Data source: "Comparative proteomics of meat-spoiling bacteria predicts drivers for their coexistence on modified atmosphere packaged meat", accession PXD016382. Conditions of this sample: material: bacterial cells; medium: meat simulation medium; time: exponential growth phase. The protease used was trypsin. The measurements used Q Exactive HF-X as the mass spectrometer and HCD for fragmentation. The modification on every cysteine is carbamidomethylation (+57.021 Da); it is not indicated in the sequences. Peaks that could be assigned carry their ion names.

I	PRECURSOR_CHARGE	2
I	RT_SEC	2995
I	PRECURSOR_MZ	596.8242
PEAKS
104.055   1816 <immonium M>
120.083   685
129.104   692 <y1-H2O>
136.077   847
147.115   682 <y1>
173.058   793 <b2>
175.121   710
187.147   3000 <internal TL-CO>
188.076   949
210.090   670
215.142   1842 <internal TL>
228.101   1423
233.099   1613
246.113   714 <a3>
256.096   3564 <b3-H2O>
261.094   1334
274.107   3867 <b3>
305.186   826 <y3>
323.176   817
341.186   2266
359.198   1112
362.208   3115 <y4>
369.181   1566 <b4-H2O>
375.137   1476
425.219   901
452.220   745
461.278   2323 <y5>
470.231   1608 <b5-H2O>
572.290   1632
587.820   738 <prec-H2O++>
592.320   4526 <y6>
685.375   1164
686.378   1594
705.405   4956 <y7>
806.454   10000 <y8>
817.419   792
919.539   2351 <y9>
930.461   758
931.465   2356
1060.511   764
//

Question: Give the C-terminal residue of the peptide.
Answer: That is lysine (K).

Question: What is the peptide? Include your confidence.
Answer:
  N[Deamidated]GTLTIMVGGTK: secure

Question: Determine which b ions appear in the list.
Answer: b2 and b3.

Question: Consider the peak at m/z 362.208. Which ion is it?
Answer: mz=362.208; ion=y4; description=the last 4 residues (GGTK), charge 1+

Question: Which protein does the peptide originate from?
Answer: NAD(P)-dependent oxidoreductase (RAK27_07420, A0AAW9K541, Carnobacterium maltaromaticum), residues 132 to 143.